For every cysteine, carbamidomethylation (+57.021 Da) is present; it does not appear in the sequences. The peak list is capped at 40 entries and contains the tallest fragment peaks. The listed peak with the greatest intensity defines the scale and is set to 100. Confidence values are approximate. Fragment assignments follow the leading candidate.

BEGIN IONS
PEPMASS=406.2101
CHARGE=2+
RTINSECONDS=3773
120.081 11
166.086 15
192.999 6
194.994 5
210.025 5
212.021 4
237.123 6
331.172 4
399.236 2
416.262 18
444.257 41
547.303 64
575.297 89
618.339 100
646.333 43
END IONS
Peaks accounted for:
120.08 imm(F)
166.09 y_1
237.12 y_2
331.17 b_3
416.26 a_4
444.26 b_4
547.30 a_5
575.30 b_5
618.34 a_6
646.33 b_6
Top candidate: RSSIMAF
Probability correct: 95%
Lower-ranked matches: nothing close
Mods: none
Chemical formula: C35H58N10O10S
Precursor mass error: -0.2 ppm
Intensity explained: 95%
Bonds covered: 4 of 6
Protein match: Collagen alpha-3(VI) chain (COL6A3, P12111)
Organism: Homo sapiens
Observed mass: 810.406 Da

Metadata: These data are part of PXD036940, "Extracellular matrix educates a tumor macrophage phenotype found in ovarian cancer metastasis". The sample derives from Homo sapiens. Recorded for this sample: clinical group: ovarian cancer metastasis; extract: ECM enrichment, urea solubilization, trypsin digest. The enzyme used for digestion was trypsin. Note that the instrument was Q Exactive.